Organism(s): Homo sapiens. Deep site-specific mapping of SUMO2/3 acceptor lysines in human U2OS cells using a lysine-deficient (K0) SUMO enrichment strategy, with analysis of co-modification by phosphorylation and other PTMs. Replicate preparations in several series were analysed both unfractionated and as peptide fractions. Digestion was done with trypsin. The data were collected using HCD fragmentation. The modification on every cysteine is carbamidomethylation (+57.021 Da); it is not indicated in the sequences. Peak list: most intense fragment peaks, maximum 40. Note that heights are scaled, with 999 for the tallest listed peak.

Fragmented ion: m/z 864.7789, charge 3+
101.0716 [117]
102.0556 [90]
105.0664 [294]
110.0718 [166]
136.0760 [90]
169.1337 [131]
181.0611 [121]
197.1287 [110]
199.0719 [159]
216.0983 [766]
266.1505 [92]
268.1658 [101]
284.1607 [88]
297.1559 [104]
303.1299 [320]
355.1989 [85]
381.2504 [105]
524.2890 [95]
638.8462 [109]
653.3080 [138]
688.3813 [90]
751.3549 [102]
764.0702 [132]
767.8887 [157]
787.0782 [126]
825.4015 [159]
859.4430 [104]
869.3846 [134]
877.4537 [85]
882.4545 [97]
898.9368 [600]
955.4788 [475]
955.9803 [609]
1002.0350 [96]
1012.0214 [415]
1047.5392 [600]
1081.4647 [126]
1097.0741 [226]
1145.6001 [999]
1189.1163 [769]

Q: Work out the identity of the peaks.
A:
- imm Q, 101.0716
- internal PV-CO, 169.1337
- internal PV, 197.1287
- b2-NH3, 199.0719
- b2, 216.0983
- internal SPV-H2O, 266.1505
- internal PVA, 268.1658
- internal SPV, 284.1607
- b3, 303.1299
- internal SPVA, 355.1989
- internal PVAL, 381.2504
- y6, 653.3080
- y21+++, 764.0702
- y14++, 767.8887
- y15++, 825.4015
- y8, 869.3846
- y16++, 898.9368
- y17++, 955.4788
- y17++ isotope, 955.9803
- y18++, 1012.0214
- y19++, 1047.5392
- y10, 1081.4647
- y20++, 1097.0741
- y21++, 1145.6001
- y22++, 1189.1163

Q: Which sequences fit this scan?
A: {"SQSPVALLFDALLRPDTDFGGNMK": 0.99}